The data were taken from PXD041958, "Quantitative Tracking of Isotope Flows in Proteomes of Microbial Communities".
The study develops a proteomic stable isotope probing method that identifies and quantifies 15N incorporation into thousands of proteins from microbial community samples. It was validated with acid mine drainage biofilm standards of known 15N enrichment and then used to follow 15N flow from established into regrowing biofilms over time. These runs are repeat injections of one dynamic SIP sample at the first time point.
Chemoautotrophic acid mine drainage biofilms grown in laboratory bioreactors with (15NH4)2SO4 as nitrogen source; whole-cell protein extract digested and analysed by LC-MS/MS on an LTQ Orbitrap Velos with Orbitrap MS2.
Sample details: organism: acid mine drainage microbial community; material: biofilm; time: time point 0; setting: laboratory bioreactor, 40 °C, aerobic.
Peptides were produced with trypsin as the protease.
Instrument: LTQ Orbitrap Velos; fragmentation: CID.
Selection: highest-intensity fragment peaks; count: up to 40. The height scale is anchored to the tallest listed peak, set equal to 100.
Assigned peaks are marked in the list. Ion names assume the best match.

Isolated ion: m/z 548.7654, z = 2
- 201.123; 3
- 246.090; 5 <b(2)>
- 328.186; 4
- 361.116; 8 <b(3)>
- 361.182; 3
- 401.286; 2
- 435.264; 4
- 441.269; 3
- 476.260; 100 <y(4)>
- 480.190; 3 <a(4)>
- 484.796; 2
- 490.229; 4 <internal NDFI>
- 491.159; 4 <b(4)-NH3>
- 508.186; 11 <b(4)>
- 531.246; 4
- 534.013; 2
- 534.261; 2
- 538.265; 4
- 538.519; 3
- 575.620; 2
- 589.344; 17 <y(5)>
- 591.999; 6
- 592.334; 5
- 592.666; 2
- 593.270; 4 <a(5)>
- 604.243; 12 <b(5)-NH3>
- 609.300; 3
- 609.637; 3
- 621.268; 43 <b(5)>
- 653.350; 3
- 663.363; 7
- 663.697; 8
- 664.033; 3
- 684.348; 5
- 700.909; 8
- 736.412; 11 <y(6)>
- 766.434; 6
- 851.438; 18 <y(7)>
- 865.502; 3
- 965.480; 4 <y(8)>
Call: MNDFIPGFR
Estimated confidence: 99%
Elemental formula: C50H73N13O13S
Calculated mass: 1095.5172 Da
Precursor error: -0.8 ppm
Bond coverage: 5 of 8
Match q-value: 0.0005
Measured neutral mass: 1095.516 Da